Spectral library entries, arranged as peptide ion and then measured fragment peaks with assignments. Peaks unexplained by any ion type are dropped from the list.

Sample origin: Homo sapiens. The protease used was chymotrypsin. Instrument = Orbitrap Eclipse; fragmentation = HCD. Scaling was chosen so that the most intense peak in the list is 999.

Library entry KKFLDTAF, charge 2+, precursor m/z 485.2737
120.081 859 imm. F
145.097 70 internal TA-CO
166.086 999 y1
173.092 97 internal TA
237.124 189 y2
257.198 72 b2
517.355 76 b4
632.378 109 b5
715.424 65 b6-H2O
733.428 170 b6
786.455 88 b7-H2O
804.467 229 b7
Reliability: 99%

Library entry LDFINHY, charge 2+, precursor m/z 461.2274
120.081 646 imm. F
136.076 159 imm. Y
182.081 99 y1
201.123 657 a2
224.114 183 internal NH-CO
229.118 481 b2
235.109 117 internal DF-CO
252.109 500 internal NH
263.103 129 internal DF
301.130 149 y2-H2O
319.140 999 y2
365.194 140 internal INH
376.187 97 b3
416.157 379 y3-NH3
433.184 698 y3
512.261 105 internal FINH
529.243 192 y4-NH3
546.268 294 y4
676.311 167 y5-NH3
693.337 466 y5
791.340 220 y6-NH3
808.363 469 y6
Reliability: 99%

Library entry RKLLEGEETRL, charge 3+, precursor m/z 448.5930
159.076 77 internal EG-CO
187.071 98 internal EG
190.642 193 b3-H2O²⁺
285.204 141 b2
288.203 83 y2
370.293 225 a3
389.251 450 y3
398.288 252 b3
483.377 215 a4
500.283 97 y4-H2O
511.372 197 b4
518.294 542 y4
612.420 82 a5
640.414 128 b5
647.337 217 y5
686.348 87 y6-H2O
697.434 76 b6
704.358 999 y6
815.389 222 y7-H2O
833.400 383 y7
Reliability: 99%